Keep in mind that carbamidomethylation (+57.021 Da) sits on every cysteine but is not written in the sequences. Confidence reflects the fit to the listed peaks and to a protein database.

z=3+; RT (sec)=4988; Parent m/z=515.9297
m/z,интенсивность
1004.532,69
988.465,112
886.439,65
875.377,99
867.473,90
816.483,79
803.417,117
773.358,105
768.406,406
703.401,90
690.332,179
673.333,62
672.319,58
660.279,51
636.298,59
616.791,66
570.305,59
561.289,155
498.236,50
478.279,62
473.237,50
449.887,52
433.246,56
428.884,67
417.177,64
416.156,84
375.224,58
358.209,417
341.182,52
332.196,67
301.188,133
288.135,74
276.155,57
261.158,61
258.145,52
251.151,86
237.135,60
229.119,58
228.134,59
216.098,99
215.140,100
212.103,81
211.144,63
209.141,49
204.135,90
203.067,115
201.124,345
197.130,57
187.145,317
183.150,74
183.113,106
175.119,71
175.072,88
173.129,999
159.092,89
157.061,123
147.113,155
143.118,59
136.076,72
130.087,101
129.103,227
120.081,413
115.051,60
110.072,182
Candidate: SLLSQMLHYDPNK
Conf.: 99%
Other possibilities: none
Modified residues: none; Chemical formula: C68H108N18O21S; Calculated monoisotopic mass: 1544.7657 Da; Precursor mass error: +1.0 ppm; Matched intensity: 41%; Bond coverage: 9 of 12; Species: Homo sapiens; Residues the ladder does not order: S1-L2, S4-M6
Fragment ions: 110.07: Imm-H | 129.10: y1-H2O+ | 130.09: y1-NH3+ | 136.08: Imm-Y | 147.11: y1+ | 173.13: a2+ | 183.11: b2-H2O+ | 201.12: b2+ | 261.16: y2+ | 341.18: y3-NH3+ | 358.21: y3+ | 416.16: internal-HYD | 473.24: y4+ | 616.79: y10++ | 636.30: y5+ | 673.33: y11++ | 773.36: y6+ | 886.44: y7+
Probable co-eluting peptide: SDVQIHVPTFTFR (3+, m/z 516.27): 175.12: y1+ | 203.07: b2+ | 570.31: y4+ | 768.41: y6+ | 867.47: y7+ | 1004.53: y8+

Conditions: The sample material stems from Homo sapiens. Proteolytic enzyme: trypsin. MS/MS fragmentation: HCD.